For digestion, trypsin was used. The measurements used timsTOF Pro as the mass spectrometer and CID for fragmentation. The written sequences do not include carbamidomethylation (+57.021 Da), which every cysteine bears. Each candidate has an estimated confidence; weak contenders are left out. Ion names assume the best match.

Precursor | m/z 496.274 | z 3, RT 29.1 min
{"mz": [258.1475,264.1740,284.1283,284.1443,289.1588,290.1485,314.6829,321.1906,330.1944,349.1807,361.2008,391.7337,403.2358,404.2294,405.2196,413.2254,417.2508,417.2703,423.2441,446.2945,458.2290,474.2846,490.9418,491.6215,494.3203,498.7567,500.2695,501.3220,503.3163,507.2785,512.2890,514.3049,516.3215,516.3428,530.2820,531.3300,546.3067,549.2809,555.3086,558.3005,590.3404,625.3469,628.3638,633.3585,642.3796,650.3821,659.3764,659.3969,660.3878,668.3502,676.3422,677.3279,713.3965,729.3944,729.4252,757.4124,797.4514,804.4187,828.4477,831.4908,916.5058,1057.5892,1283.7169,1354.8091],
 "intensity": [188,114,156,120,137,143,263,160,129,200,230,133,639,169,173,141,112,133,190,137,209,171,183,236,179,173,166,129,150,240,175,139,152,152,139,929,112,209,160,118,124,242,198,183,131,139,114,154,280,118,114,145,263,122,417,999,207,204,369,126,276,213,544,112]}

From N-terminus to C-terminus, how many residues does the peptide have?
Residue count: 13.

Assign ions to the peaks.
284.1283 -> int PGE; 290.1485 -> y2; 314.6829 -> b6^2; 321.1906 -> y5-18^2; 330.1944 -> y5^2; 361.2008 -> b3; 403.2358 -> y3; 446.2945 -> a4; 474.2846 -> b4; 498.7567 -> y9-17^2; 507.2785 -> y9^2; 514.3049 -> y4-17; 531.3300 -> y4; 555.3086 -> y10-17^2; 590.3404 -> b11-18^2; 628.3638 -> b6; 633.3585 -> y11-17^2; 659.3764 -> y5; 713.3965 -> y6-17; 757.4124 -> b7; 828.4477 -> b8; 916.5058 -> y8

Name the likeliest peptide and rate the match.
GFRLPGEAQKIDR, 0.99

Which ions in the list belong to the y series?
y2, y3, y4, y5, y8 and y9.

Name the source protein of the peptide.
Brefeldin A-inhibited guanine nucleotide-exchange protein 1 (BIG1, F4JSZ5), residues 628 to 640; the same sequence is also encoded elsewhere (other genes: 18).

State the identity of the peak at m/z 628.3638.
m/z 628.3638 is b6: the first 6 residues (GFRLPG), charge 1+.